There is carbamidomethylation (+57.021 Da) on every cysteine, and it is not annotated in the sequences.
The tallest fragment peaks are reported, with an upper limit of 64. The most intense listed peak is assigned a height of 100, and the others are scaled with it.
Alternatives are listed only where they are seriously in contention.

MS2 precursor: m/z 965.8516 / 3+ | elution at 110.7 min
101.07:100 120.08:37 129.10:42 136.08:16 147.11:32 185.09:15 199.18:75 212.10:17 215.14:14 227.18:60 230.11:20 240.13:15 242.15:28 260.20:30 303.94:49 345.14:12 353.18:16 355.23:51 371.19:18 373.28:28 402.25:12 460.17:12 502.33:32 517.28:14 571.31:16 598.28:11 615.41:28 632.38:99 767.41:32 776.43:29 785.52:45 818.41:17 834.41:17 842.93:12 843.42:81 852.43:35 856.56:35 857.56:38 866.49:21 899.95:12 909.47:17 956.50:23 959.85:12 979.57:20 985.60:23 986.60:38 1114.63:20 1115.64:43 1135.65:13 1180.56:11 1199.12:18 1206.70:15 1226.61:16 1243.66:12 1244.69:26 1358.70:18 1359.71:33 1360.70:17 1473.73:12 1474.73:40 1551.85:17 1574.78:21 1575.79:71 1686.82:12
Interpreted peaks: 402.25 -> y3+ +NLR, 517.28 -> y4+ +D, 767.41 -> y6+ +HI, 866.49 -> y7+ +V, 979.57 -> y8+ +L, 1135.65 -> y10+ +GV, 1206.70 -> y11+ +A, 1551.85 -> y14+ +PTF, 776.43 -> y14++, 1199.12 -> y22++, 371.19 -> b3+ +ELQ, 909.47 -> b17++, 353.18 -> b3-H2O+, 1226.61 -> b11-NH3+, 215.14 -> a2+, 959.85 -> prec-H2O+++, 101.07 -> imm Q, 120.08 -> imm F
Putative peptide: ELQKPDGFQSLTPTFAGVLVHIDNLR [0.90]
Formula: C131H207N35O39
Monoisotopic mass: 2894.5290 Da
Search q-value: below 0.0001
Species: Mus musculus
Neutral mass: 2894.533 Da
Likely also present: LLQTDDEEEAGLLELLK/2 at m/z 965.01, with 147.11 -> y1+, 227.18 -> b2+, 260.20 -> y2+, 355.23 -> b3+, 373.28 -> y3+, 571.31 -> b5+, 615.41 -> y5+, 785.52 -> y7+, 985.60 -> y9+, 1114.63 -> y10+, 1358.70 -> y12+, 1473.73 -> y13+, 1574.78 -> y14+

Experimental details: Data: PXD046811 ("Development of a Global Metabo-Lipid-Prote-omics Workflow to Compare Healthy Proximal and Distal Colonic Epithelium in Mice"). The analysed material came from Mus musculus. Sample details: genotype: wild type; health: healthy. The proteins underwent trypsin digestion. Setup: Q Exactive HF-X, HCD.